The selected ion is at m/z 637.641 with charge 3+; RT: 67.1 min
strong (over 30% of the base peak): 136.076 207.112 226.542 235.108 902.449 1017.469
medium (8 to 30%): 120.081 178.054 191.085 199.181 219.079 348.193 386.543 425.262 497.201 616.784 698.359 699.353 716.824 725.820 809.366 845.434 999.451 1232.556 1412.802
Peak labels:
  235.108 b2
  207.112 a2
  136.076 Y immonium
  902.449 y8
  1017.469 y9
  698.359 y6
  1232.556 y11
  425.262 y3
  725.820 y13²⁺
  348.193 b3
  616.784 y11²⁺
  999.451 y9-H2O
  716.824 y13-H2O²⁺
  191.085 internal SM-CO
  120.081 F immonium
  219.079 internal SM
  845.434 y7
Peptide matches:
* AYILSMSQDGFGTDHIR (confidence 0.99)
Modifications: none
Formula: C83H127N23O27S
Cleavages seen: 9 of 16
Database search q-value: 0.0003
Protein: CBM20 domain-containing protein (Ferpe_1782, H9UE92)
Position in protein: 590-606
Organism: Fervidobacterium pennivorans
Measured neutral mass: 1909.901 Da

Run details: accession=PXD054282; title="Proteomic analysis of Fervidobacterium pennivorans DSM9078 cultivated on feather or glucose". Organism: Fervidobacterium pennivorans DSM 9078. Experimental condition: strain: DSM 9078; genome: CP003260. Proteins were cut into peptides with trypsin. The instrument used was Orbitrap Exploris 480.